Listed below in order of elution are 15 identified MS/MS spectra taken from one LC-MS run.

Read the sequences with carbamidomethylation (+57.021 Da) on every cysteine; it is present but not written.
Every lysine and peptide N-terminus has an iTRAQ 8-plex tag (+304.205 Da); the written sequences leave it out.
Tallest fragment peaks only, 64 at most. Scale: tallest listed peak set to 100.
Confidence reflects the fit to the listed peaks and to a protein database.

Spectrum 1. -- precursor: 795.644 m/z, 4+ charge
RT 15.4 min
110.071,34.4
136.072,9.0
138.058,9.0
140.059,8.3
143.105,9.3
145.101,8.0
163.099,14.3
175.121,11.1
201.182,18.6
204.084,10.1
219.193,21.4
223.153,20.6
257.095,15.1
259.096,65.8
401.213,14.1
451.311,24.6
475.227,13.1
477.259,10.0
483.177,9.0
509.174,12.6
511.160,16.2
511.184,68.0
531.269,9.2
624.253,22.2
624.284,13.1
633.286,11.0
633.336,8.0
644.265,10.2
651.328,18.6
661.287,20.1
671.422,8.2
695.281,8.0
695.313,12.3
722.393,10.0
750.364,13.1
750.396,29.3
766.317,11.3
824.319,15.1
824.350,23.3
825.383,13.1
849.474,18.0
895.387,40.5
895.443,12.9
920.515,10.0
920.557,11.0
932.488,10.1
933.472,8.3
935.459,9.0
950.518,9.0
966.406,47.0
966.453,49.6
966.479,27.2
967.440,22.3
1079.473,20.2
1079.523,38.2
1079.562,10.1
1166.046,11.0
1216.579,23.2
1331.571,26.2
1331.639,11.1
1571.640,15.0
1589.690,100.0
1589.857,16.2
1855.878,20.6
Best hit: GDSSVVTESSASEDMSTGLDSKPER
How sure: 0.90
Next best: none
Monoisotopic mass: 3178.5397 Da
Explained intensity: 14%
Observed mass: 3178.547 Da
Order not fixed by the main ion series: G1-D2, S9-A11, S12-D20, S21-K22, P23-E24
Assigned peaks:
mz,ion
175.121,y1
401.213,y3
920.557,y5
1855.878,y14
1166.046,y19^2
477.259,b2
651.328,b4
750.396,b5
849.474,b6
950.518,b7
1079.562,b8
932.488,b7-H2O

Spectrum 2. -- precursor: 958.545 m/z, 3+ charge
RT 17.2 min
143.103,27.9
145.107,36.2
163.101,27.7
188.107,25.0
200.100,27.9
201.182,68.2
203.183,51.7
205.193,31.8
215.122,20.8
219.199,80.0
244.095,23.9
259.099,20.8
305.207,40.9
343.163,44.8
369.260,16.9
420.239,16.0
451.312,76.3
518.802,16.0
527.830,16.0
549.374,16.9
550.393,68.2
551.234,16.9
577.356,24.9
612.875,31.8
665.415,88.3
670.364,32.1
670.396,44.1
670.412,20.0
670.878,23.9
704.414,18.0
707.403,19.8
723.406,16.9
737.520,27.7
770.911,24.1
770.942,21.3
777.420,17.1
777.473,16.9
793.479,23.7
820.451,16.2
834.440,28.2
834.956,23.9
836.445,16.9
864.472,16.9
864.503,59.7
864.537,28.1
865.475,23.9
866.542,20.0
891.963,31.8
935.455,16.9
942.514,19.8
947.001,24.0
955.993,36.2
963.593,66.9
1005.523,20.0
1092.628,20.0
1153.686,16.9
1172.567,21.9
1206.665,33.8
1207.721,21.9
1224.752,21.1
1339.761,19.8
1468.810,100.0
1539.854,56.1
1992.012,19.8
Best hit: KETSVADEAQNEVAQDVK
How sure: 0.99
Next best: none
Monoisotopic mass: 2872.5546 Da
Explained intensity: 52%
Observed mass: 2872.613 Da
Order not fixed by the main ion series: T3-S4
Assigned peaks:
mz,ion
451.312,y1
550.393,y2
665.415,y3
793.479,y4
864.503,y5
963.593,y6
1092.628,y7
1206.665,y8
737.520,b1
369.260,b1^2
866.542,b2
527.830,b4^2
1153.686,b5
577.356,b5^2
1224.752,b6
612.875,b6^2
1339.761,b7
670.396,b7^2
1468.810,b8
1539.854,b9
834.440,b10^2
955.993,b12^2
1005.523,b13^2
1207.721,b6-NH3
947.001,b12-H2O^2
1992.012,b13-H2O
244.095,internal NE
343.163,internal NEV

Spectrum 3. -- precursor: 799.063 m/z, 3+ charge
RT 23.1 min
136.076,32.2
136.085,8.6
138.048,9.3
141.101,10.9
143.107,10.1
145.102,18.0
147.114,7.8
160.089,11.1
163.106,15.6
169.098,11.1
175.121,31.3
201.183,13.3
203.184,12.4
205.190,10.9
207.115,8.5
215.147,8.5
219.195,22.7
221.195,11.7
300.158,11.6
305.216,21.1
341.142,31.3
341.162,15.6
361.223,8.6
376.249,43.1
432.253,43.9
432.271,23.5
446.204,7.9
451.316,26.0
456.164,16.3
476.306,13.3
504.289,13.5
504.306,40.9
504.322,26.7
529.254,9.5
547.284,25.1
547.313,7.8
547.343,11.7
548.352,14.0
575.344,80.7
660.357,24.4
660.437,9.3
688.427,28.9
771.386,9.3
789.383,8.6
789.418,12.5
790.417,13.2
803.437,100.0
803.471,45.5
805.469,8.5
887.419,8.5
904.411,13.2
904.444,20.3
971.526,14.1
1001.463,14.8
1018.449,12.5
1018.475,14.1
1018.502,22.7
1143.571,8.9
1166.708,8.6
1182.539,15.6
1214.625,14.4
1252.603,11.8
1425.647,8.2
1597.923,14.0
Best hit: AQAIDPAGDAYNDEIDASVR
How sure: 0.99
Next best: none
Monoisotopic mass: 2394.1606 Da
Explained intensity: 47%
Observed mass: 2394.167 Da
Order not fixed by the main ion series: P6-D9, S18-V19
Assigned peaks:
mz,ion
175.121,y1
361.223,y3
432.253,y4
547.284,y5
660.357,y6
789.418,y7
904.444,y8
1018.475,y9
1252.603,y11
376.249,b1
504.306,b2
575.344,b3
688.427,b4
803.471,b5
1214.625,b10
771.386,y7-H2O
887.419,y8-NH3
1001.463,y9-NH3
476.306,a2
547.343,a3
660.437,a4
141.101,internal PA-CO
169.098,internal PA
136.076,imm. Y

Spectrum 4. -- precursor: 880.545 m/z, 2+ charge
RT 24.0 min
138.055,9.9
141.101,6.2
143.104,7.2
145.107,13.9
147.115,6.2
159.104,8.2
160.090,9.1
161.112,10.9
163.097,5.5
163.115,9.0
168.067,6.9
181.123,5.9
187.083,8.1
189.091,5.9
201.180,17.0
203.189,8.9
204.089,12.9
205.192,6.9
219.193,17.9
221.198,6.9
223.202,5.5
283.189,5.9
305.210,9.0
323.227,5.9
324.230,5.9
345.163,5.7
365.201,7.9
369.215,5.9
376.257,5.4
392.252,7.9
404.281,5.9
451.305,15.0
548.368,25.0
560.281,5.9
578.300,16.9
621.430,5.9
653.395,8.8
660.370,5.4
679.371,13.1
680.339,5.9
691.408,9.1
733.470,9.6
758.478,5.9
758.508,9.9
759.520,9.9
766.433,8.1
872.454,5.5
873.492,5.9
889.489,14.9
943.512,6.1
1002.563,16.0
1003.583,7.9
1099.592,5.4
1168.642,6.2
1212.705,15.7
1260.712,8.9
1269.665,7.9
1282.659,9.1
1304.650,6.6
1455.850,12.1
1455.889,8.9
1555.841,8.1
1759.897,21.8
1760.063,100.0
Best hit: SGETPLLPLPK
How sure: 0.99
Next best: none
Monoisotopic mass: 1759.0705 Da
Explained intensity: 32%
Organism: Arachis hypogaea
Observed mass: 1759.075 Da
Order not fixed by the main ion series: G2-E3, T4-L6, P8-L9, P10-K11
Assigned peaks:
mz,ion
548.368,y2
758.508,y4
392.252,b1
578.300,b3
889.489,b6
1002.563,b7
1212.705,b9
1760.063,parent
305.210,whole tag

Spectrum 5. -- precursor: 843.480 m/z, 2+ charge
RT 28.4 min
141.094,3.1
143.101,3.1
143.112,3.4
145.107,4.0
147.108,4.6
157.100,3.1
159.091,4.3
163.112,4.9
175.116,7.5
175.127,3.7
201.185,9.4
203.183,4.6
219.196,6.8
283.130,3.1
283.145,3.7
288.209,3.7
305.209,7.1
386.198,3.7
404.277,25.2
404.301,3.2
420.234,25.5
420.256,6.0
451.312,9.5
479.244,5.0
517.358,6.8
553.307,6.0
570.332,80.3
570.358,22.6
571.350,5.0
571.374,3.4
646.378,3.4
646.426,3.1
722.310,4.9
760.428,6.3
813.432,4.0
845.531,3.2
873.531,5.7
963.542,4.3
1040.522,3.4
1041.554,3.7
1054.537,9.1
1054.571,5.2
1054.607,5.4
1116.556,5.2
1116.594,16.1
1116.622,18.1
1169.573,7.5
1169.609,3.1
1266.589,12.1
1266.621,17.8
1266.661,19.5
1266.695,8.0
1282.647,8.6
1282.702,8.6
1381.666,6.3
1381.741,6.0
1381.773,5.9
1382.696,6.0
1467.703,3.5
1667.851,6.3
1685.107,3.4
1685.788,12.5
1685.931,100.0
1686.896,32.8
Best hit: VLENLGADPANIR
How sure: 0.90
Next best: none
Monoisotopic mass: 1684.9415 Da
Explained intensity: 46%
Organism: Arachis hypogaea
Observed mass: 1684.945 Da
Order not fixed by the main ion series: N4-L5, G6-D8, P9-I12
Assigned peaks:
mz,ion
175.116,y1
570.332,y5
813.432,y8
1040.522,y10
1169.573,y11
1282.647,y12
404.277,b1
517.358,b2
873.531,b5
1116.622,b8
553.307,y5-NH3
1266.695,b10-H2O
1381.741,b11-NH3
845.531,a5
1685.931,parent
305.209,whole tag

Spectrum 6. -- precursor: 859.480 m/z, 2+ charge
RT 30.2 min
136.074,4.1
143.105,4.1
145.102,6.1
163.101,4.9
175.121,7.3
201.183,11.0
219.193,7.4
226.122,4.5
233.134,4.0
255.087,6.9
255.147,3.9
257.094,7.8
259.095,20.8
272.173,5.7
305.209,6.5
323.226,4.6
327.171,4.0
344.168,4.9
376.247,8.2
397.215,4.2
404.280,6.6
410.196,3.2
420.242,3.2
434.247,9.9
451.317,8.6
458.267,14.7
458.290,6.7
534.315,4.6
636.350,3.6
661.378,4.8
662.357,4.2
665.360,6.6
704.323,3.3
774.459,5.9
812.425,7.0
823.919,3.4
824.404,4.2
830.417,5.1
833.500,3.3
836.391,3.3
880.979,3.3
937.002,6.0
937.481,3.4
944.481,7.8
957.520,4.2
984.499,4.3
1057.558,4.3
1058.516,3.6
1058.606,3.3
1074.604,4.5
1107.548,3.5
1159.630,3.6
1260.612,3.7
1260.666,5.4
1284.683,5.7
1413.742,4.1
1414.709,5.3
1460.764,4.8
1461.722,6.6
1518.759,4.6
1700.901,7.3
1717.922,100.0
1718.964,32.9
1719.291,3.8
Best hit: ENLLNSVADVSPR
How sure: 0.99
Next best: none
Monoisotopic mass: 1716.9313 Da
Explained intensity: 42%
Organism: Arachis hypogaea
Observed mass: 1716.945 Da
Order not fixed by the main ion series: N2-L3, S6-V7, A8-D9, V10-S11
Assigned peaks:
mz,ion
175.121,y1
272.173,y2
458.267,y4
830.417,y8
944.481,y9
1057.558,y10
1284.683,y12
434.247,b1
661.378,b3
774.459,b4
1074.604,b7
1260.666,b9
255.147,y2-NH3
812.425,y8-H2O
957.520,b6-H2O
1717.922,parent
305.209,whole tag

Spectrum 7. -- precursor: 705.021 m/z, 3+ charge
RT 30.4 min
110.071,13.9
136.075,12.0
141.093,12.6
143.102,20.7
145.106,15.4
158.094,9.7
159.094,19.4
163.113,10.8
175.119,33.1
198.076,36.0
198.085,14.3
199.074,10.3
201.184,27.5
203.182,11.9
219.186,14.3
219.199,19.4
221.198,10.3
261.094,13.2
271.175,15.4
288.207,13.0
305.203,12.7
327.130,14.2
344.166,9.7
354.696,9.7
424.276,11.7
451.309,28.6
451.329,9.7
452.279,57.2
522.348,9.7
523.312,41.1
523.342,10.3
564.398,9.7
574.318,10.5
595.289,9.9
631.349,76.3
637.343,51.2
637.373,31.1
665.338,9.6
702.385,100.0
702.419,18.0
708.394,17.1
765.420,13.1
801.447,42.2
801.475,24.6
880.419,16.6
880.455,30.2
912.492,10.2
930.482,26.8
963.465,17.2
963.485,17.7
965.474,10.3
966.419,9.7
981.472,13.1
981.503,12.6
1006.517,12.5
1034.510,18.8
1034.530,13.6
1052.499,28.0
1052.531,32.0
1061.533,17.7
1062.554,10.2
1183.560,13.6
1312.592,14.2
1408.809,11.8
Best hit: FANAGDTAMEVAGNTAIR
How sure: 0.99
Next best: none
Monoisotopic mass: 2112.0577 Da
Explained intensity: 47%
Observed mass: 2112.041 Da
Order not fixed by the main ion series: G13-A16
Assigned peaks:
mz,ion
175.119,y1
288.207,y2
631.349,y6
702.385,y7
801.447,y8
1061.533,y10
452.279,b1
523.312,b2
637.373,b3
708.394,b4
765.420,b5
880.455,b6
981.503,b7
1052.531,b8
1183.560,b9
1312.592,b10
158.094,y1-NH3
271.175,y2-NH3
912.492,y9-H2O
963.485,b7-H2O
1034.530,b8-H2O

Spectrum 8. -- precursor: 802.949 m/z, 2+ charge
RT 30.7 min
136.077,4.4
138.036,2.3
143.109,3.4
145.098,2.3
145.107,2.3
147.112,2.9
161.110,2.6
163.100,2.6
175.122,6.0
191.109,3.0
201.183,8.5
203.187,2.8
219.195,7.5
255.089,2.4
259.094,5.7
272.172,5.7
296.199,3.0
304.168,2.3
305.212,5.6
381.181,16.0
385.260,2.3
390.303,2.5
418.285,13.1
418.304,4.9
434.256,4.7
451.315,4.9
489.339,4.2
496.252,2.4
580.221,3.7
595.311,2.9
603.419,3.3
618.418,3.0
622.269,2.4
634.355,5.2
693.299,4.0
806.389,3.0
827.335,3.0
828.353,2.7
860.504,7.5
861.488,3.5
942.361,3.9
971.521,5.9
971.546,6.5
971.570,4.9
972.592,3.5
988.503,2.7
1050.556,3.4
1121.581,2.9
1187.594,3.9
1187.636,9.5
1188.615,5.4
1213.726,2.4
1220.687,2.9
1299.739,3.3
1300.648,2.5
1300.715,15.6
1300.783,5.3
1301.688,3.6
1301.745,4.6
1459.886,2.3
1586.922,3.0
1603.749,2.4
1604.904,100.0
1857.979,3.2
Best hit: LTDGTLSEVLPR
How sure: 0.90
Next best: none
Monoisotopic mass: 1603.9088 Da
Explained intensity: 11%
Observed mass: 1603.883 Da
Order not fixed by the main ion series: T2-D3, G4-E8
Assigned peaks:
mz,ion
175.122,y1
272.172,y2
385.260,y3
971.546,y9
1187.636,y11
418.304,b1
1121.581,b8
1220.687,b9
390.303,a1

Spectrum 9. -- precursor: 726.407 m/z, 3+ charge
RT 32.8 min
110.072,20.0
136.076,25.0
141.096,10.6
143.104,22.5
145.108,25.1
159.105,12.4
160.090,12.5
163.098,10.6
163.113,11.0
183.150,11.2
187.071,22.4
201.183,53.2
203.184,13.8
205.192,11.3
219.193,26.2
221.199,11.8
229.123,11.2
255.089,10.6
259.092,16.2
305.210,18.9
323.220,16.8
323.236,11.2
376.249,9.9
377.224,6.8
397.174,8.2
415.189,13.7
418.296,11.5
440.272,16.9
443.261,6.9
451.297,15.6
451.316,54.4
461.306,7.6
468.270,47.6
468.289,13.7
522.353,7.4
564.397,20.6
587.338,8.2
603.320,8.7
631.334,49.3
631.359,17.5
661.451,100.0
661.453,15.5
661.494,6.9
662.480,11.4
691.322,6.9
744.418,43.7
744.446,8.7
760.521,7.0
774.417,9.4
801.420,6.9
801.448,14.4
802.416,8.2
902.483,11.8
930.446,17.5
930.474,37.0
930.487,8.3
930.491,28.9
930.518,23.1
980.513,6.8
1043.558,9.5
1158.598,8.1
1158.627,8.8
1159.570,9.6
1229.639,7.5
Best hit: YYIGEIDASTVPLK
How sure: 0.99
Next best: none
Monoisotopic mass: 2176.2241 Da
Explained intensity: 29%
Organism: Arachis hypogaea
Observed mass: 2176.199 Da
Order not fixed by the main ion series: S9-T10
Assigned peaks:
mz,ion
451.316,y1
564.397,y2
661.453,y3
760.521,y4
468.270,b1
631.334,b2
744.418,b3
801.448,b4
930.487,b5
1043.558,b6
1158.598,b7
1229.639,b8
136.076,imm. Y
305.210,whole tag

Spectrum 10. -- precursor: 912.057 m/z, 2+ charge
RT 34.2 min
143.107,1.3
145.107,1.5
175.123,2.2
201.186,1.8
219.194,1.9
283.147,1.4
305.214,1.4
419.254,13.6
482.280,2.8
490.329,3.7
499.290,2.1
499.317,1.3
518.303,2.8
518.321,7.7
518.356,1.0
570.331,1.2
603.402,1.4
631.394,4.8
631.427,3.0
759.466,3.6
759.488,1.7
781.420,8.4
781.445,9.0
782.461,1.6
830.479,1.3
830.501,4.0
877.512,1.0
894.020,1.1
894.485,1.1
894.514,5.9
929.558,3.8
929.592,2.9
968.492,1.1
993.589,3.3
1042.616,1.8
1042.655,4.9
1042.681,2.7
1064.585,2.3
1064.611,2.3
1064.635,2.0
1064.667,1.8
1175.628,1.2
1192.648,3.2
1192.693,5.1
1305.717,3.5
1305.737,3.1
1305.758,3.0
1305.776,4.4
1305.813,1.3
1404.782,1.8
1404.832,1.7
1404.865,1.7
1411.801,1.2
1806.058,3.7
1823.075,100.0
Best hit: NVLQAVIPNAPNLR
How sure: 0.99
Next best: none
Monoisotopic mass: 1822.0732 Da
Explained intensity: 69%
Observed mass: 1822.099 Da
Order not fixed by the main ion series: P8-N9, P11-R14
Assigned peaks:
mz,ion
499.290,y4
570.331,y5
781.420,y7
894.514,y8
993.589,y9
1064.611,y10
1192.693,y11
1305.758,y12
1404.832,y13
419.254,b1
518.321,b2
759.466,b4
830.501,b5
929.558,b6
1042.655,b7
482.280,y4-NH3
490.329,a2
603.402,a3
1823.075,parent
305.214,whole tag

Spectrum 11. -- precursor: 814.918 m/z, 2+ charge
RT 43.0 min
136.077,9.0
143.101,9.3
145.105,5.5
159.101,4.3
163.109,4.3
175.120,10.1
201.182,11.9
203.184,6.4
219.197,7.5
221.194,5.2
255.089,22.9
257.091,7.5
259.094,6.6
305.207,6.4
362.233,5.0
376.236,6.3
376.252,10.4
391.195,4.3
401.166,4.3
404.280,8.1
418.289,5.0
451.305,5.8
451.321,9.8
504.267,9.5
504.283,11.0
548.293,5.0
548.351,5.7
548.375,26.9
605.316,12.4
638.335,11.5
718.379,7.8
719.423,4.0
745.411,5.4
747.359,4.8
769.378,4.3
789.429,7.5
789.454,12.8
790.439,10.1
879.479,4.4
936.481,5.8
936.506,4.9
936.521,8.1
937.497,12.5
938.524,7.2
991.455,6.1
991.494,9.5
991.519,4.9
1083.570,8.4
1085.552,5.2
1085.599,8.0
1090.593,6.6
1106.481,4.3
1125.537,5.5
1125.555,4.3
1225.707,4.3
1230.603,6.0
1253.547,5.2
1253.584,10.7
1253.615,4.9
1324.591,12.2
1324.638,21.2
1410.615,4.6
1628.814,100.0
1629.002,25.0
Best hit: AFDMIQDLSER
How sure: 0.90
Next best: none
Monoisotopic mass: 1627.8183 Da
Explained intensity: 13%
Observed mass: 1627.821 Da
Order not fixed by the main ion series: F2-D3, Q6-D7, S9-E10
Assigned peaks:
mz,ion
175.120,y1
391.195,y3
504.283,y4
747.359,y6
991.494,y8
1253.584,y10
376.252,b1
638.335,b3
769.378,b4
1125.555,b7

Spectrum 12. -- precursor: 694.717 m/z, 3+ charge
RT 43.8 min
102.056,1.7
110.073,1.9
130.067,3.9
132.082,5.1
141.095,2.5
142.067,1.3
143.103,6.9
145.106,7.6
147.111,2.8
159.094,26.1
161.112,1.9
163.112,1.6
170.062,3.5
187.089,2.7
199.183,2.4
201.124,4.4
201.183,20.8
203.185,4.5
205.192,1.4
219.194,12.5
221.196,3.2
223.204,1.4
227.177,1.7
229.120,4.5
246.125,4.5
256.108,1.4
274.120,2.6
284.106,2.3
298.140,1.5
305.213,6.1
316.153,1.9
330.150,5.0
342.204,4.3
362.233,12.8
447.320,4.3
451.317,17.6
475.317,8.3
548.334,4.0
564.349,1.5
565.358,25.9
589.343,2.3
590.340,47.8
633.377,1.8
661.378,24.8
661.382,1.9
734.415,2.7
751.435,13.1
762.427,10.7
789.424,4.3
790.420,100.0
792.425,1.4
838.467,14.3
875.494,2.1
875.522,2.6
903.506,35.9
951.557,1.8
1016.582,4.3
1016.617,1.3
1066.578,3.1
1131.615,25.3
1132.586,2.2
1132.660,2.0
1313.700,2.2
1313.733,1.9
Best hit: GLDAELLDLSWNK
How sure: 0.99
Next best: none
Monoisotopic mass: 2081.1618 Da
Explained intensity: 70%
Observed mass: 2081.129 Da
Order not fixed by the main ion series: none
Assigned peaks:
mz,ion
451.317,y1
565.358,y2
751.435,y3
838.467,y4
951.557,y5
1066.578,y6
362.233,b1
475.317,b2
590.340,b3
661.382,b4
790.420,b5
903.506,b6
1016.582,b7
1131.615,b8
548.334,y2-NH3
734.415,y3-NH3
1313.733,b10-H2O
447.320,a2
762.427,a5
201.124,internal LS
229.120,internal LD
159.094,imm. W
305.213,whole tag

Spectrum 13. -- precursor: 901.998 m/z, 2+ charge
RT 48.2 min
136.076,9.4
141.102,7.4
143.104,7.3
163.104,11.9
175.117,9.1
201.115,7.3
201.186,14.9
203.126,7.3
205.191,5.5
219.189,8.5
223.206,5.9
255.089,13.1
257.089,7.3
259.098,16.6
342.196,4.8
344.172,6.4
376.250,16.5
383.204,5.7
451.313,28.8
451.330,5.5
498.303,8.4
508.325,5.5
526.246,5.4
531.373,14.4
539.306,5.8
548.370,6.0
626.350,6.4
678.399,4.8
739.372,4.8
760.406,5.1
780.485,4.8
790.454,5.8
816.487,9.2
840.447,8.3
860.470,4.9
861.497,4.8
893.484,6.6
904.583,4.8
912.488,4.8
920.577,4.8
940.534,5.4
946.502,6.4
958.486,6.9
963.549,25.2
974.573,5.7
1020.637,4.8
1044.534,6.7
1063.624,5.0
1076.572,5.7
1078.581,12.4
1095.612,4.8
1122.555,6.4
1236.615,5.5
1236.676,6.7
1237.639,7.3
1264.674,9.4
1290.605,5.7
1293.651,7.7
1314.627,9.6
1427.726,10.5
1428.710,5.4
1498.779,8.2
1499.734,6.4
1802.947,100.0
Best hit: AYSVDFGPFNILR
How sure: 0.99
Next best: none
Monoisotopic mass: 1801.9670 Da
Explained intensity: 26%
Organism: Arachis hypogaea
Observed mass: 1801.981 Da
Order not fixed by the main ion series: P8-L12
Assigned peaks:
mz,ion
175.117,y1
816.487,y7
963.549,y8
1078.581,y9
1264.674,y11
1427.726,y12
376.250,b1
539.306,b2
626.350,b3
840.447,b5
1044.534,b7
498.303,y4-NH3
946.502,y8-NH3
1498.779,b11-NH3
893.484,parent-NH3^2
136.076,imm. Y

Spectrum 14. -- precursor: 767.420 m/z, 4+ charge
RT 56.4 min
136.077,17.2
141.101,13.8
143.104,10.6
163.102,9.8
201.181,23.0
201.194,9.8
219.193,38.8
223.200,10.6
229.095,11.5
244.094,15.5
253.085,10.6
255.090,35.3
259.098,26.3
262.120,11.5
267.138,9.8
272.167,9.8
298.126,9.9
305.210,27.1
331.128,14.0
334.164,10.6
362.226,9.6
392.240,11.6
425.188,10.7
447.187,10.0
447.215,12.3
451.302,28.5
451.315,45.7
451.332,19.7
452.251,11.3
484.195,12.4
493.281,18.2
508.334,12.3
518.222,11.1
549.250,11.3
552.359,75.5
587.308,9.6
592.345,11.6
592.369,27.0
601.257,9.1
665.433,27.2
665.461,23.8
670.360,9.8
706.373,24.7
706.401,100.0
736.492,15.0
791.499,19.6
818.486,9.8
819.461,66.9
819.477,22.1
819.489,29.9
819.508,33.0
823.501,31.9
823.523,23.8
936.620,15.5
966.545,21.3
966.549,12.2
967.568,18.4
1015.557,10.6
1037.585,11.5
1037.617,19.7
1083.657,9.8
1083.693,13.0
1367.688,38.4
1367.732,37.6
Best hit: STVNLFASNEVAFNNAFISAITK
How sure: 0.99
Next best: none
Monoisotopic mass: 3065.6647 Da
Explained intensity: 36%
Organism: Arachis hypogaea
Observed mass: 3065.651 Da
Order not fixed by the main ion series: T2-V3, S8-E10, V11-A16
Assigned peaks:
mz,ion
451.315,y1
552.359,y2
665.461,y3
736.492,y4
823.523,y5
936.620,y6
1083.657,y7
1015.557,y16^2
392.240,b1
592.369,b3
706.401,b4
819.489,b5
966.549,b6
1037.585,b7
1367.732,b10
791.499,a5
331.128,internal SNE

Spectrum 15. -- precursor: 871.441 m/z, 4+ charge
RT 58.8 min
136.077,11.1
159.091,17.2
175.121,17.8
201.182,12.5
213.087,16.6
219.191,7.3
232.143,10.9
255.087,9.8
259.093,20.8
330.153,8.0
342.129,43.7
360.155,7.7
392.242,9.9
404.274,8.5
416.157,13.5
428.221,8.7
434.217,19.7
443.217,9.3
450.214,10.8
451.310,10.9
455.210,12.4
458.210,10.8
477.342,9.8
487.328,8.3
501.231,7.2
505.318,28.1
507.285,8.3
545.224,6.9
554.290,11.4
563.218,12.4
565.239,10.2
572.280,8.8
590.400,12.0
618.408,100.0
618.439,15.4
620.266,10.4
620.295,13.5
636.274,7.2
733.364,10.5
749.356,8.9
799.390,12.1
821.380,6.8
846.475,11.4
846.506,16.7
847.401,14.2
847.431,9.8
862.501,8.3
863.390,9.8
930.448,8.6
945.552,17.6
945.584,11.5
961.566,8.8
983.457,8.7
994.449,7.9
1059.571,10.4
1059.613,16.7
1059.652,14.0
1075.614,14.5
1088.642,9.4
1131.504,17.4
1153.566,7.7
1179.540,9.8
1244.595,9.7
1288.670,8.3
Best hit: SLLPMVNPDEIVFGGWDISNMNLADAM(ox)GR
How sure: 0.85
Next best: none
Monoisotopic mass: 3481.6987 Da
Explained intensity: 42%
Organism: Arachis hypogaea
Observed mass: 3481.735 Da
Order not fixed by the main ion series: P4-M5, P8-N20, A26-M27
Assigned peaks:
mz,ion
175.121,y1
232.143,y2
450.214,y4
565.239,y5
636.274,y6
749.356,y7
863.390,y8
994.449,y9
392.242,b1
618.408,b3
846.506,b5
945.584,b6
1059.613,b7
572.280,y6-CH4SO
930.448,y9-CH4SO
1244.595,y12-CH4SO
477.342,a2
342.129,internal PDE
416.157,internal GGWD
455.210,internal PDEI
159.091,imm. W

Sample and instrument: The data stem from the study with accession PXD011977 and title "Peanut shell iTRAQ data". The sample material stems from Arachis hypogaea. The sample: run type: fraction series; material: shell; extract: high-pH reversed-phase peptide fraction; itraq channels: mixed treatment conditions. Cleavage enzyme: trypsin. Source instrument: TripleTOF 5600.